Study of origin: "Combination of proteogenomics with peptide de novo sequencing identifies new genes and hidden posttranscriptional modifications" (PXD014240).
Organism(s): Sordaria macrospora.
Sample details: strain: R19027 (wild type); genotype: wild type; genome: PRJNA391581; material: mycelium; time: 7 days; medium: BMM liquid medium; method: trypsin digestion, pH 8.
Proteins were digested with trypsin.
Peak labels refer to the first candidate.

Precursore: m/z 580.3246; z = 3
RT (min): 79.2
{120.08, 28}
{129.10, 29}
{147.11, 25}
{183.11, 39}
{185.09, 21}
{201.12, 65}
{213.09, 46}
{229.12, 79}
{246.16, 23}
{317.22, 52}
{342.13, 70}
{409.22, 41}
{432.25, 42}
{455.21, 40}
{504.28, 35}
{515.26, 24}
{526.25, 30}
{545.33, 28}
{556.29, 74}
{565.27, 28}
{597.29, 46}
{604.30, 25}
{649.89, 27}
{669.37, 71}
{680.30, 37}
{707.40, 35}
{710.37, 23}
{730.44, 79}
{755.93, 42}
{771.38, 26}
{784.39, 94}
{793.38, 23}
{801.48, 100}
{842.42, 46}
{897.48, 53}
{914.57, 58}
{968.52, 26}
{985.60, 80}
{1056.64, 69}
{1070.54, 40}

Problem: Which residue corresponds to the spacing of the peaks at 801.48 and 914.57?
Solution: Gap of 113.09 observed, consistent with residue mass 113.08 for leucine or isoleucine (L/I).

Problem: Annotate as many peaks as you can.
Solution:
y1	147.11
y3	317.22
y4	432.25
y5	545.33
y7	730.44
y8	801.48
y9	914.57
y10	985.60
y11	1056.64
y13^2+	649.89
y14^2+	707.40
y15^2+	755.93
y15^3+	504.28
b2	229.12
y1-H2O	129.10
a2	201.12
internal DP-CO	185.09
internal DP	213.09
internal PDE	342.13
internal PDEL	455.21
internal PDELA	526.25
internal PDELAA	597.29

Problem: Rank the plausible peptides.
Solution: IDPDELAALAGKLN[+0.9840]GLK 0.99